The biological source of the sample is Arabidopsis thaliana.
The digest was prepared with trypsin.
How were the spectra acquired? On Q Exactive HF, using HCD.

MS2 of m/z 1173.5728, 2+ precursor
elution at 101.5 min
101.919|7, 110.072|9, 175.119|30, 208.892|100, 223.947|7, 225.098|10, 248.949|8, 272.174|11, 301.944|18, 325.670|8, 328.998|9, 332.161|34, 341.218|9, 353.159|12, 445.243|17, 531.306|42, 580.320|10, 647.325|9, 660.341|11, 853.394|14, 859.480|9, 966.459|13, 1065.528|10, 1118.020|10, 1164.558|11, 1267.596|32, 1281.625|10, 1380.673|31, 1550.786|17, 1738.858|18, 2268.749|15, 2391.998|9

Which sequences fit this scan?
IPYAYGMGLISDEIYEPMKR (90%)

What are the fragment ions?
175.119 [y_1], 531.306 [y_4], 660.341 [y_5], 1065.528 [y_8], 1267.596 [y_10], 1380.673 [y_11], 1550.786 [y_13], 1738.858 [y_15], 445.243 [b_4], 853.394 [b_8], 966.459 [b_9], 1281.625 [b_12], 647.325 [b_6-H2O], 1164.558 [precursor-H2O 2+], 332.161 [int PYA]

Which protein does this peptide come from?
Serine carboxypeptidase-like 8 (SCPL8, Q8RUW5), residues 220 to 239 (not unique: other genes encoding it, 2).

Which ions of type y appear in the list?
y1, y4, y5, y8, y10, y11, y13 and y15.

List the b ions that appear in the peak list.
b4, b8, b9 and b12.

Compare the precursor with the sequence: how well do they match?
Taking 1173.5791 as the calculated m/z, the error equals -5.3 ppm.